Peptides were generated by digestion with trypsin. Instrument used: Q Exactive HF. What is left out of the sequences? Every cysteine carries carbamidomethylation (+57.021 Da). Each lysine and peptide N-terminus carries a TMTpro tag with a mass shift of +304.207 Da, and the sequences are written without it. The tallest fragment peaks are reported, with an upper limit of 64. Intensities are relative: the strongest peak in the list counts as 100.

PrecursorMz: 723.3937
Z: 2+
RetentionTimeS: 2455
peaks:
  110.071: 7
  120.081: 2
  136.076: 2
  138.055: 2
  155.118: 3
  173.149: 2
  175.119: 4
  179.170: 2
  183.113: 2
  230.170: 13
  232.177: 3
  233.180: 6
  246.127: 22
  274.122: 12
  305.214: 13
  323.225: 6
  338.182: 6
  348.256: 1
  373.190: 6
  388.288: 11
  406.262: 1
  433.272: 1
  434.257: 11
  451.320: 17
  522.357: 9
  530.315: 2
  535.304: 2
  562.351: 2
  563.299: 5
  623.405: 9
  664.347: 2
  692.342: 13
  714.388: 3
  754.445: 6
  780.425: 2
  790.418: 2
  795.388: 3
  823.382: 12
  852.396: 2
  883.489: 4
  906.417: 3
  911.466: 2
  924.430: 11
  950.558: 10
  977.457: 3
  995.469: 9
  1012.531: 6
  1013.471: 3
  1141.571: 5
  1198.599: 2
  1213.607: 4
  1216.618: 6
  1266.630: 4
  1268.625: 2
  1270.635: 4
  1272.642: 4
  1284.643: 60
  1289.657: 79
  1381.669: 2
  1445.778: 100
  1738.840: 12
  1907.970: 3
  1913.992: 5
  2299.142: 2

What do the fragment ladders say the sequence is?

With m/z 723.3937 and charge 2+, the precursor has a neutral mass of 1444.773 Da.

y series, C-terminal end first, starting from the mass of water plus a proton (19.018):
y1 451.320: +432.302 = K(+304.21)
y2 522.357: +71.037 = A
y3 623.405: +101.048 = T
y4 754.445: +131.040 = M
y5 883.489: +129.044 = E
y6 1012.531: +129.042 = E
Spacing between the final y ion and MH+: 433.25 = E with the terminal +304.21

With a proton (1.007) as the starting point, the b ladder from the N-terminus reads:
b1 434.257: +433.250 = E with the terminal +304.21
b2 563.299: +129.042 = E
b3 692.342: +129.043 = E
b4 823.382: +131.040 = M
b5 924.430: +101.048 = T
b6 995.469: +71.039 = A
Taking water and the last b ion from MH+ leaves 432.30 = K(+304.21)

EEEMTAK is the matched peptide, and its calculated mass is 1444.773 Da.

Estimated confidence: confident
Annotation:
p 1445.778
y_1 451.320
b_3 692.342
cleaved tag 305.214
b_4 823.382
b_5 924.430
b_1 434.257
y_2 522.357
y_3 623.405
b_6 995.469
y_4 754.445
y_6 1012.531
b_2 563.299
y_5 883.489
b_5-H2O 906.417
b_6-H2O 977.457
p-H2O^2 714.388
a_4 795.388
a_3 664.347
a_2 535.304
a_1 406.262